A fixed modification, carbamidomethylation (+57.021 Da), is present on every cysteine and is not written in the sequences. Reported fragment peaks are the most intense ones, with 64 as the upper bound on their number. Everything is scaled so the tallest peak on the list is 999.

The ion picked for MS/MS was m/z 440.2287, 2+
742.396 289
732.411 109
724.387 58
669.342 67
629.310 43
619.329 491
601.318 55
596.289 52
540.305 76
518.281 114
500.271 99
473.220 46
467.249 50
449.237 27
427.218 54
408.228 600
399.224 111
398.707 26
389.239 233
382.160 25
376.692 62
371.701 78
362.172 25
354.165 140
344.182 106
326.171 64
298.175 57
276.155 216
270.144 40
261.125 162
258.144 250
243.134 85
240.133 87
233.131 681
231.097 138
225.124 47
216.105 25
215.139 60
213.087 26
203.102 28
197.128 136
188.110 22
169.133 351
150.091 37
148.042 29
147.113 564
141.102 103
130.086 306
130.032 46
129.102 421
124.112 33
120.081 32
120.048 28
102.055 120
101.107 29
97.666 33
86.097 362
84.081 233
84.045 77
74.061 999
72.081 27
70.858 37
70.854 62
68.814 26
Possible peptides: {"M(+15.99)LTELEK": "90%"}
PTMs: oxidation on M1
Calculated mass: 878.4419 Da
Precursor error: +1.1 ppm
Precursor neutral mass: 878.443 Da
Fragment assignments:
147.113  y1
276.155  y2
389.239  y3
518.281  y4
619.329  y5
732.411  y6
261.125  b2
362.172  b3
129.102  y1-H2O
130.086  y1-NH3
258.144  y2-H2O
500.271  y4-H2O
601.318  y5-H2O
197.128  b2-CH4SO
298.175  b3-CH4SO
427.218  b4-CH4SO
540.305  b5-CH4SO
669.342  b6-CH4SO
120.048  a1
233.131  a2
408.228  precursor-CH4SO²⁺
203.102  internal TE-CO
213.087  internal TE-H2O
215.139  internal LT
225.124  internal EL-H2O
231.097  internal TE
243.134  internal EL
326.171  internal LTE-H2O
344.182  internal LTE
473.220  internal TELE
74.061  imm T
84.045  imm E-H2O
84.081  imm K-NH3
86.097  imm L/I
101.107  imm K
102.055  imm E

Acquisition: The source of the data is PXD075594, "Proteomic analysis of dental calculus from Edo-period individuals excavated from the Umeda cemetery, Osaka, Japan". Digestion enzyme: trypsin. MS/MS on Q Exactive Plus, fragmentation by HCD.